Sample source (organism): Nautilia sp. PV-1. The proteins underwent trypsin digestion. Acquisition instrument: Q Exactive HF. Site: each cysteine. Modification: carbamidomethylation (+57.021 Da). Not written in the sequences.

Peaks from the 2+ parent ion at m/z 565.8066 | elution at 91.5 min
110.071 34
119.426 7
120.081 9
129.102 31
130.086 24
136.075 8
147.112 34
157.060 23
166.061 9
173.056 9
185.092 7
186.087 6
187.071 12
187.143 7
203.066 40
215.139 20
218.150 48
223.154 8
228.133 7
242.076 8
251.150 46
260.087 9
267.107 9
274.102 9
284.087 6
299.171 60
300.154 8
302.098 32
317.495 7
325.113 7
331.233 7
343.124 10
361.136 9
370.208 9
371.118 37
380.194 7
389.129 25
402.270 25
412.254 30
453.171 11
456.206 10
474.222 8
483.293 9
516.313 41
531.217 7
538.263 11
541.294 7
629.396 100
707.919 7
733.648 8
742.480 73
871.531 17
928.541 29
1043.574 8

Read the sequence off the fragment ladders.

Precursor (2+) at m/z 565.8066: neutral mass 1129.599 Da.

Start at 19.018 (water plus a proton) and follow the y series from the C-terminus:
y1 147.112: +128.094 = K
y2 218.150: +71.038 = A
y3 331.233: +113.083 = L/I
y4 402.270: +71.037 = A
y5 516.313: +114.043 = N
y6 629.396: +113.083 = L/I
y7 742.480: +113.084 = L/I
y8 871.531: +129.051 = E
y9 928.541: +57.010 = G
y10 1043.574: +115.033 = possibly D
The whole peptide (MH+) lies 87.03 above the last y ion, matching S

The b ions, taken from the N-terminus, build up from a proton (1.007):
b2 203.066: +202.059 = possibly A + M, or D + S (order not shown)
b3 260.087: +57.021 = G
b4 389.129: +129.042 = E

These steps get as far as S<gap 115.033>GELLNALAK, leaving the gaps open. Each L may be isoleucine.

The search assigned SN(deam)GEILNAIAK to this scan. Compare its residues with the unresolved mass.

115.033 Da is N(deam), whose residues add up to 115.027.
Calculated mass 1129.598 Da; observed 1129.599 Da.

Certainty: secure
Fragment ions: 629.40 = y6+; 742.48 = y7+; 299.17 = int LNA; 218.15 = y2+; 516.31 = y5+; 203.07 = b2+; 371.12 = b4-H2O+; 147.11 = y1+; 302.10 = int N(deam)GE; 129.10 = y1-H2O+; 412.25 = int ILNA; 928.54 = y9+; 402.27 = y4+; 389.13 = b4+; 130.09 = y1-NH3+; 871.53 = y8+; 187.07 = int GE; 173.06 = int N(deam)G; 260.09 = b3+; 370.21 = int NAIA; 361.14 = a4+; 1043.57 = y10+; 242.08 = b3-H2O+; 300.15 = int GEI; 228.13 = int LN; 331.23 = y3+; 186.09 = int NA; 284.09 = int N(deam)GE-H2O